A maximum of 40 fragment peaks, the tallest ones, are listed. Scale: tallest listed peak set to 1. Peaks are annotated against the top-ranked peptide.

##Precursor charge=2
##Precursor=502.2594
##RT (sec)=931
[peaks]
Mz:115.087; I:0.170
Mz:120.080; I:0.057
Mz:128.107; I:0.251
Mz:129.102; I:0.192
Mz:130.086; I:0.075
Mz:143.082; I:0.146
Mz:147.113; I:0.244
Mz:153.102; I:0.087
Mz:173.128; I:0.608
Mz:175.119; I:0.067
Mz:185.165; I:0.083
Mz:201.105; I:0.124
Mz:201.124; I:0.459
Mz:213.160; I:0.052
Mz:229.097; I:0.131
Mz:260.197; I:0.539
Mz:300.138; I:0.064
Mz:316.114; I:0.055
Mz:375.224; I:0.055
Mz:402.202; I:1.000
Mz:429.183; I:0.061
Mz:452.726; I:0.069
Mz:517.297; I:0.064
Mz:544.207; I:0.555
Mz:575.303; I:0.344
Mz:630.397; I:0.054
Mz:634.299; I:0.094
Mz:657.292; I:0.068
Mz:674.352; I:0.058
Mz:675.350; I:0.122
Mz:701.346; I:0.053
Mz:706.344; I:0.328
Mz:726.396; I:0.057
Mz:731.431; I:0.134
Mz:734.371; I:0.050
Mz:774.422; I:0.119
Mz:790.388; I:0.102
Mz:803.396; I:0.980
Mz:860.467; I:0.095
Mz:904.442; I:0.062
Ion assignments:
- y1 +K, 147.113
- y2 +I, 260.197
- y3 +D, 375.224
- y5 +AE, 575.303
- y6 +M, 706.344
- y7 +P, 803.396
- y7^2+, 402.202
- y8 +T, 904.442
- y8^2+, 452.726
- b2 +VT, 201.124
- y1-H2O, 129.102
- y1-NH3, 130.086
- a2, 173.128
- internal-PMA, 300.138
- internal-AED, 316.114
- internal-PMAE, 429.183
- internal-PMAED, 544.207
- internal-PMAEDI, 657.292
Assignment: VTPMAEDIK
Assignment confidence: very high, 99%
PTMs: none; Calculated mass: 1002.5056 Da; Share of listed intensity explained: 73%; Precursor neutral mass: 1002.504 Da; Order not fixed by the main ion series: A5-E6

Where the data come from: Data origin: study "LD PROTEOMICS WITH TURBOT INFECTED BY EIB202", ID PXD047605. Organism: Scophthalmus maximus. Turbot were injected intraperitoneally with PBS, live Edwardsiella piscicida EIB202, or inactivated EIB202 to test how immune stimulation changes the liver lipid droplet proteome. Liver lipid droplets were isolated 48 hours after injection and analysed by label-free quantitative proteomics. The sample: material: liver lipid droplets; time: 48 hours post-injection; treatment: PBS injection (control). Enzyme used for proteolysis: trypsin. Instrument and fragmentation method: Q Exactive HF, HCD.